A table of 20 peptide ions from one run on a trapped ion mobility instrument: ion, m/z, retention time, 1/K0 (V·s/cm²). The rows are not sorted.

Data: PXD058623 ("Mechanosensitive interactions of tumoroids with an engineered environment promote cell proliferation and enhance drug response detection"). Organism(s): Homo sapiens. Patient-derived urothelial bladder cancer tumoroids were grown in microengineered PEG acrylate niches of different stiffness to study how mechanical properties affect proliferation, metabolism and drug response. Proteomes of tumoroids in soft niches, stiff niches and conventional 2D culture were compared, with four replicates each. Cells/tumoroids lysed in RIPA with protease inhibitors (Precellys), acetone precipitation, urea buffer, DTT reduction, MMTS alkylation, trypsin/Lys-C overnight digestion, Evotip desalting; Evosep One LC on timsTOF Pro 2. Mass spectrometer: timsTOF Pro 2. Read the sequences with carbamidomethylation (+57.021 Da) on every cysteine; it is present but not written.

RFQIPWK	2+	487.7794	25.5	0.792
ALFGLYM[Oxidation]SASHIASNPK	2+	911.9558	28.1	1.207
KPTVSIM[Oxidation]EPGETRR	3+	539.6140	10.3	0.799
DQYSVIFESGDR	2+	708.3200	27.9	0.932
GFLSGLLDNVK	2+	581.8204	38.9	0.901
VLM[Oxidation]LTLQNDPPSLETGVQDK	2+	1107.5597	32.6	1.187
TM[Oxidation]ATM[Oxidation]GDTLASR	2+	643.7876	8.9	0.893
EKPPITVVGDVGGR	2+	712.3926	19.8	0.943
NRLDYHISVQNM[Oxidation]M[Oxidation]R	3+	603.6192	14.6	0.821
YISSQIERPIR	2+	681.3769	15.5	0.949
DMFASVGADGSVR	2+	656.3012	25.3	0.911
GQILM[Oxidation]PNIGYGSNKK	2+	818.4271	18.5	1.031
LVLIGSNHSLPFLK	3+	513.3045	35.2	0.839
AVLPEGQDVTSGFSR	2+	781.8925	24.6	1.000
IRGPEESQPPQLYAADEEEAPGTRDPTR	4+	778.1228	19.2	0.941
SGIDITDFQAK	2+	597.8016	27.3	0.872
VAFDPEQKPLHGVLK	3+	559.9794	21.1	0.829
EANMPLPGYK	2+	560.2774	21.1	0.833
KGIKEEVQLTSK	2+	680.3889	10.6	0.935
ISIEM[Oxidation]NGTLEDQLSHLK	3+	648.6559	30.2	0.877